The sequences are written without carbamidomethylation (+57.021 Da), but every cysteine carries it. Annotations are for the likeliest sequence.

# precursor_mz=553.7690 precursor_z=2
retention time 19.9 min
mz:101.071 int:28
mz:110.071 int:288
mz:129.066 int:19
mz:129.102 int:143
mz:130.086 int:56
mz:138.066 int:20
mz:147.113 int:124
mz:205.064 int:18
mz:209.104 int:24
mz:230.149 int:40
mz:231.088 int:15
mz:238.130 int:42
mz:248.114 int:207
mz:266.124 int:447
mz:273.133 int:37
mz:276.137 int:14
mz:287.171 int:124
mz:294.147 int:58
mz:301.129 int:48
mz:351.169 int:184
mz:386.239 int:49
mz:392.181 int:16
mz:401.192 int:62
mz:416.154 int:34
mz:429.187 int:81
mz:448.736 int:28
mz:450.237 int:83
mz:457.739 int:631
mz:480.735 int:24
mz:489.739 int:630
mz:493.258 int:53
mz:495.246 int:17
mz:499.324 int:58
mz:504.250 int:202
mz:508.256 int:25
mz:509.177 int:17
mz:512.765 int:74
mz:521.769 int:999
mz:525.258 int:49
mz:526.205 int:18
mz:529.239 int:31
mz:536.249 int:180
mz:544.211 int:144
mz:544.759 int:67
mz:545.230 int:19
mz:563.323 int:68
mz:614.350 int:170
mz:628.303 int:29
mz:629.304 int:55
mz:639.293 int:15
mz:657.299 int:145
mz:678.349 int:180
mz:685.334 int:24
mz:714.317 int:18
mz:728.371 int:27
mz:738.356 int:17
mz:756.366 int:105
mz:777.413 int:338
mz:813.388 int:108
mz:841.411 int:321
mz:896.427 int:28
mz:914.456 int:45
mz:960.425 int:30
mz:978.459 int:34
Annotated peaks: {"y1": 147.113, "y2": 294.147, "y3": 351.169, "y4": 450.237, "y5": 563.323, "y6": 678.349, "y7": 841.411, "y8(2+)": 489.739, "y9(2+)": 525.258, "b2": 129.066, "b3": 266.124, "b4": 429.187, "b5": 544.211, "b6": 657.299, "b7": 756.366, "b8": 813.388, "b9": 960.425, "y1-H2O": 129.102, "y1-NH3": 130.086, "y2-CH4SO": 230.149, "y2-H2O": 276.137, "y3-CH4SO": 287.171, "y4-CH4SO": 386.239, "y5-CH4SO": 499.324, "y6-CH4SO": 614.350, "y7-CH4SO": 777.413, "y8-CH4SO(2+)": 457.739, "y8-H2O(2+)": 480.735, "y9-CH4SO(2+)": 493.258, "b3-H2O": 248.114, "b5-H2O": 526.205, "b6-H2O": 639.293, "b7-H2O": 738.356, "b9-CH4SO": 896.427, "a2": 101.071, "a3": 238.130, "a4": 401.192, "a6": 629.304, "a7": 728.371, "p-CH4SO(2+)": 521.769, "p-H2O(2+)": 544.759, "internal-GM[+15.9949]": 205.064, "internal-AH": 209.104, "internal-HY-CO": 273.133, "internal-HY": 301.129, "internal-YDI": 392.181, "internal-HYD": 416.154, "internal-HYDI": 529.239, "imm(H)": 110.071}
Candidate peptides:
- GAHYDIVGM[+15.9949]K - 0.99
PTMs: oxidation on M9; Matched intensity: 90%; Bonds covered: 9 of 9; Precursor neutral mass: 1105.523 Da; Order not fixed by the main ion series: none

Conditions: The sample: run type: standard; material: synthetic tryptic peptide pool. Fragment spectra were generated by HCD and measured on Orbitrap Fusion ETD. Material: synthetic peptides.